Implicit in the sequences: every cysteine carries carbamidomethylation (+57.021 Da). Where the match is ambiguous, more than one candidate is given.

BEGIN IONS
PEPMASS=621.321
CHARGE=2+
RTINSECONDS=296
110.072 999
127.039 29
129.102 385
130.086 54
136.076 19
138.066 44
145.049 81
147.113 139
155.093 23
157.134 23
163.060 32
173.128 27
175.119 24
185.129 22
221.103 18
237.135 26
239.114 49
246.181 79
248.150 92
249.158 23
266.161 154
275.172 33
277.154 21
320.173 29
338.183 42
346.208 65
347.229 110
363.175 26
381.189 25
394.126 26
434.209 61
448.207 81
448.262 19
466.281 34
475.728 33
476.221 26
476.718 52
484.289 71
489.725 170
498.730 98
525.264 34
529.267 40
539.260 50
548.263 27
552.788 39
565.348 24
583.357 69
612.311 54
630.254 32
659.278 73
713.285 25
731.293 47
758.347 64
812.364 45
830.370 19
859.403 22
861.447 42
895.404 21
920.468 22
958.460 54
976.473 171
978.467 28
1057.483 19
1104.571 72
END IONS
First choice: HKDYDVHTVK - 99%
PTMs: none; Monoisotopic mass: 1240.6200 Da; Bond coverage: 8 of 9; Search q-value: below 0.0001; Neutral mass: 1240.627 Da
Labelled peaks: 147.113 (y1); 246.181 (y2); 347.229 (y3); 484.289 (y4); 583.357 (y5); 861.447 (y7); 976.473 (y8); 1104.571 (y9); 552.788 (y9^2); 266.161 (b2); 381.189 (b3); 659.278 (b5); 758.347 (b6); 895.404 (b7); 448.207 (b7^2); 498.730 (b8^2); 548.263 (b9^2); 129.102 (y1-H2O); 130.086 (y1-NH3); 466.281 (y4-H2O); 565.348 (y5-H2O); 958.460 (y8-H2O); 248.150 (b2-H2O); 363.175 (b3-H2O); 489.725 (b8-H2O^2); 539.260 (b9-H2O^2); 612.311 (prec-H2O^2); 221.103 (internal HT-H2O); 237.135 (internal VH); 239.114 (internal HT); 320.173 (internal VHT-H2O); 338.183 (internal VHT); 394.126 (internal DYD); 110.072 (H immonium); 136.076 (Y immonium)

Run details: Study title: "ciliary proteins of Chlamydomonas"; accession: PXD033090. The sample material stems from Chlamydomonas reinhardtii. Recorded for this sample: strain: 21gr (CC-1690, mt+); genotype: wild type; material: cilia. Proteins were subjected to digestion with trypsin. Instrument and fragmentation method: Q Exactive HF, HCD.